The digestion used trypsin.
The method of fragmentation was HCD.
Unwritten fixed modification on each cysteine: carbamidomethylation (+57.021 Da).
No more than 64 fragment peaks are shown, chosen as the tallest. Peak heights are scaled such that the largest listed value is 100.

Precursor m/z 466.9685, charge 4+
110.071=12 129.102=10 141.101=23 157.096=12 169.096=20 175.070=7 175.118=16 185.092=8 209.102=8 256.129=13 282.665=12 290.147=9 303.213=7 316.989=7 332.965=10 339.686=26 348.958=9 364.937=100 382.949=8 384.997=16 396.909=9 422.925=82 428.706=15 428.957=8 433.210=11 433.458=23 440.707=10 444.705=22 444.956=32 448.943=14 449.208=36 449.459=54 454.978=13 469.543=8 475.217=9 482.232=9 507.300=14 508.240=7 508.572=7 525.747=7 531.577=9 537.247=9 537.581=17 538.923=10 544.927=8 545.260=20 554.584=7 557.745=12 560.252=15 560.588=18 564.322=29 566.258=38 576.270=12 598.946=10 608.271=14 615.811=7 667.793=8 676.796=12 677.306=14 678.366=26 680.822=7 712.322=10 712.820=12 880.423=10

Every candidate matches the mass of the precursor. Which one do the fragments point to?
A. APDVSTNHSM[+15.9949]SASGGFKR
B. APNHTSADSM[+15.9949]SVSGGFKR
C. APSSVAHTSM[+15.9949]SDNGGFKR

C, which is APSSVAHTSM[+15.9949]SDNGGFKR.

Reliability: 99%
Annotated peaks: 110.071 -> imm H, 141.101 -> a2, 169.096 -> b2, 175.118 -> y1, 256.129 -> b3, 282.665 -> y5++, 303.213 -> y2, 339.686 -> y6++, 449.208 -> y17++++, 449.459 -> y17++++ isotope, 475.217 -> y13+++, 507.300 -> y4, 508.240 -> y14+++, 508.572 -> y14+++ isotope, 525.747 -> y10-CH4SO++, 537.247 -> y15+++, 557.745 -> y10++, 564.322 -> y5, 566.258 -> y16+++, 576.270 -> y11-CH4SO++, 608.271 -> y11++, 667.793 -> y12-H2O++, 676.796 -> y12++, 678.366 -> y6, 712.322 -> y13++, 712.820 -> y13++ isotope, 880.423 -> y8